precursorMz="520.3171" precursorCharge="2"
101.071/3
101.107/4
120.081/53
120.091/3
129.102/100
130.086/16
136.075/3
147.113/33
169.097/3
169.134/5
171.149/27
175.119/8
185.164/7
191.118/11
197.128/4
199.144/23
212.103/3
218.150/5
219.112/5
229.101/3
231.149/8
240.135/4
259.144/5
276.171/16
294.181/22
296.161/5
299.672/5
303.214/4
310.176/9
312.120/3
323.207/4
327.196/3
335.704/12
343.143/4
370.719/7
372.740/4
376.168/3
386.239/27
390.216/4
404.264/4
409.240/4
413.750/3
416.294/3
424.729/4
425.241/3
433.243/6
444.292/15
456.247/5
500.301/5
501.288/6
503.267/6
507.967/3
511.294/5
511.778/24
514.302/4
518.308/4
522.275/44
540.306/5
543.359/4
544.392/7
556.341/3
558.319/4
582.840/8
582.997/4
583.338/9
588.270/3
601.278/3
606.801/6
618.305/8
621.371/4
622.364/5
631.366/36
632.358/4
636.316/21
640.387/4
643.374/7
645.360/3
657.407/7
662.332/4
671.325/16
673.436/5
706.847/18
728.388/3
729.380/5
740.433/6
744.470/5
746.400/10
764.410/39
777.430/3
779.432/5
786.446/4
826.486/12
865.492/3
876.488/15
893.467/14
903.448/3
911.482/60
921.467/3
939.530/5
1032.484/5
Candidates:
#1 [-17.0265]-QAIAEKLKR, probability 0.90
Mods: cyclisation to pyroglutamate on the N-terminus
Calculated monoisotopic mass: 1038.6186 Da
Precursor mass error: +1.0 ppm
Matched intensity: 5%
Bond coverage: 6 of 8
Protein: Aminotransferase (Amuc_1589, B2ULM2)
Neutral mass: 1038.620 Da
Order not fixed by the main ion series: Q1-I3
Explained peaks:
| m/z | ion |
|---|---|
| 101.071 | imm Q |
| 101.107 | imm K |
| 175.119 | y1 |
| 296.161 | b3 |
| 303.214 | y2 |
| 372.740 | y6²⁺ |
| 416.294 | y3 |
| 544.392 | y4 |
| 673.436 | y5 |
| 744.470 | y6 |
Probable second peptide in the scan: KFKNPMFK (2+), giving y1 147.113, b2 276.171, y2 294.181, b3 404.264, b4 518.308, y4 522.275, y5 636.316, b6 746.400, y6 764.410, b7 893.467, y7 911.482

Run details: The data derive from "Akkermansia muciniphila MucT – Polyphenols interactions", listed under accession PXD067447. Sample source (organism): Akkermansia muciniphila ATCC BAA-835. Conditions of this sample: strain: MucT (ATCC BAA-835); material: cells; medium: basal medium; treatment: vehicle control; time: 21 h. enzyme=trypsin. The measurements used Orbitrap Exploris 480 as the mass spectrometer and HCD for fragmentation.